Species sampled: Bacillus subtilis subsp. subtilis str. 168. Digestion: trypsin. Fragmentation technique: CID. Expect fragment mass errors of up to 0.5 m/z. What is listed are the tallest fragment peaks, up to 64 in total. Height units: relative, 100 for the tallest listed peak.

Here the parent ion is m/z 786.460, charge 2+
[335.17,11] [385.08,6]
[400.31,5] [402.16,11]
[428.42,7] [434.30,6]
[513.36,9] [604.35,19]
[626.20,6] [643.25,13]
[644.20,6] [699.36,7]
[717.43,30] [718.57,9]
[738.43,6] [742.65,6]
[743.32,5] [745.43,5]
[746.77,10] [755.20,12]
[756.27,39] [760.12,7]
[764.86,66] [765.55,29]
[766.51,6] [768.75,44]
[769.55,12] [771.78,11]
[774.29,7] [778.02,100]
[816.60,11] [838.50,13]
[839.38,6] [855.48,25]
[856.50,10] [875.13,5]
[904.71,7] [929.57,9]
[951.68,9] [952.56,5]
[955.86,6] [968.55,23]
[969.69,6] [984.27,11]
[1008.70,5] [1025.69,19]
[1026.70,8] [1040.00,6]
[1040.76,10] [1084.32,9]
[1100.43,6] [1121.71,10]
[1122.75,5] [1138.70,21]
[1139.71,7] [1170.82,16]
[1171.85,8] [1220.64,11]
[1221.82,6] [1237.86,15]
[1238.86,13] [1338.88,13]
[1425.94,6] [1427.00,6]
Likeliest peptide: [Carbamyl]-RSDLQLVLGLVTSK
Confidence: likely
Could also be: -
Matched peaks: {"335.17": "y3", "385.08": "b3-NH3", "402.16": "b3", "434.30": "y4", "513.36": "b9++", "604.35": "y6", "626.20": "b5-NH3", "643.25": "b5", "644.20": "b5 isotope", "699.36": "y7-H2O", "717.43": "y7", "718.57": "y7 isotope", "738.43": "b6-H2O", "756.27": "b6", "816.60": "y8", "838.50": "b7-NH3", "839.38": "b7-NH3 isotope", "855.48": "b7", "856.50": "b7 isotope", "929.57": "y9", "951.68": "b8-NH3", "952.56": "b8-NH3 isotope", "968.55": "b8", "969.69": "b8 isotope", "1008.70": "b9-NH3", "1025.69": "b9", "1026.70": "b9 isotope", "1121.71": "b10-NH3", "1122.75": "b10-NH3 isotope", "1138.70": "b10", "1139.71": "b10 isotope", "1170.82": "y11", "1171.85": "y11 isotope", "1220.64": "b11-NH3", "1221.82": "b11-NH3 isotope", "1237.86": "b11", "1238.86": "b11 isotope", "1338.88": "b12", "1425.94": "b13", "1427.00": "b13 isotope"}